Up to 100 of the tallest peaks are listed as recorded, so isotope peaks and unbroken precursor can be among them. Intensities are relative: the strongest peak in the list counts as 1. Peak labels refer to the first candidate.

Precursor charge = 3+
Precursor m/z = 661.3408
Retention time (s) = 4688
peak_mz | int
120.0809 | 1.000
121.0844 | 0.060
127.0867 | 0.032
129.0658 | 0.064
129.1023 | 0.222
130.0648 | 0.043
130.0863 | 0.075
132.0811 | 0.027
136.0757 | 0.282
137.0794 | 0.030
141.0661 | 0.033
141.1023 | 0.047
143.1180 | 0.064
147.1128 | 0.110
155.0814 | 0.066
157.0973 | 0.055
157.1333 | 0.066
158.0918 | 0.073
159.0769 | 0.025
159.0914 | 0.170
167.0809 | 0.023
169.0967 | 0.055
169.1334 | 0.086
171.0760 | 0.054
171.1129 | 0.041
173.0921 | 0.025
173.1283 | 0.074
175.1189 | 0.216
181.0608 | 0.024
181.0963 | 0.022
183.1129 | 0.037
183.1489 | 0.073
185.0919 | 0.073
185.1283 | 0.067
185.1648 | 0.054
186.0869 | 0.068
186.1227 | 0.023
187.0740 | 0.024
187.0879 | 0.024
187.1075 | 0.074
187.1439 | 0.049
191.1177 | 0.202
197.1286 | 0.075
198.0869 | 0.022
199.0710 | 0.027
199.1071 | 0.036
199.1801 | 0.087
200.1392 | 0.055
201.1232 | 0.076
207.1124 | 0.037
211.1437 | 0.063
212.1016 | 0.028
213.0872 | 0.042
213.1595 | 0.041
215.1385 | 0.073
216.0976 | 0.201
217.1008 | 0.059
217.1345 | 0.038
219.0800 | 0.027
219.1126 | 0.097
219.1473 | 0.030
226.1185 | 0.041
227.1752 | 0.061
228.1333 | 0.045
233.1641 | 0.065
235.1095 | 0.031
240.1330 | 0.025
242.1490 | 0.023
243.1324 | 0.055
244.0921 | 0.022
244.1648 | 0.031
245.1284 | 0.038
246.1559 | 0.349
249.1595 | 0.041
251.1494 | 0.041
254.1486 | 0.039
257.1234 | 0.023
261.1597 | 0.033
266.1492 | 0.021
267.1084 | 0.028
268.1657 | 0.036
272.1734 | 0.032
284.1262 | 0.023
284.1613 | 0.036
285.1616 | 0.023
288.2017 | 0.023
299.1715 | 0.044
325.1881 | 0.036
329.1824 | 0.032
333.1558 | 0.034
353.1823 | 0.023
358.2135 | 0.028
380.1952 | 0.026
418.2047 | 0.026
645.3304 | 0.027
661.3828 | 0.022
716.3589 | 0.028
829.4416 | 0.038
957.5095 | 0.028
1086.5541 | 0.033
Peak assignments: [(175.1189, "y1"), (246.1559, "y2"), (181.0963, "y3++"), (418.2047, "y4"), (266.1492, "y5++"), (645.3304, "y6"), (957.5095, "y9"), (1086.5541, "y10"), (219.1126, "b2"), (333.1558, "b3"), (158.0918, "y1-NH3"), (191.1177, "a2"), (244.0921, "GDA internal"), (257.1234, "ANA internal"), (299.1715, "NAL internal"), (380.1952, "ELH internal"), (120.0809, "immonium F"), (121.0844, "immonium F M+1")]
Best match: FANALELHEQLANLGDAR, 0.99
Elemental formula: C86H136N26O28
Theoretical neutral mass: 1981.0017 Da
Share of listed intensity explained: 35%
Protein: Homocysteine synthase (metY, R4Z457)
Protein positions: 370-387
Measured neutral mass: 1981.001 Da
Residues the ladder does not order: F1-A2, A4-H8, Q10-A12

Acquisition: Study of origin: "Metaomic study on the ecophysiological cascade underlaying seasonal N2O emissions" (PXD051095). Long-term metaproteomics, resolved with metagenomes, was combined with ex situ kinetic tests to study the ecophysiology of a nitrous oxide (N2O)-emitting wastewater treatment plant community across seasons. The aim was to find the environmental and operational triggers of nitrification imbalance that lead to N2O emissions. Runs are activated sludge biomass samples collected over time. The sample: organism: wastewater treatment plant microbial community; extract: total protein, tryptic peptides. Proteins were cut into peptides with trypsin. Instrument: Q Exactive Plus, HCD.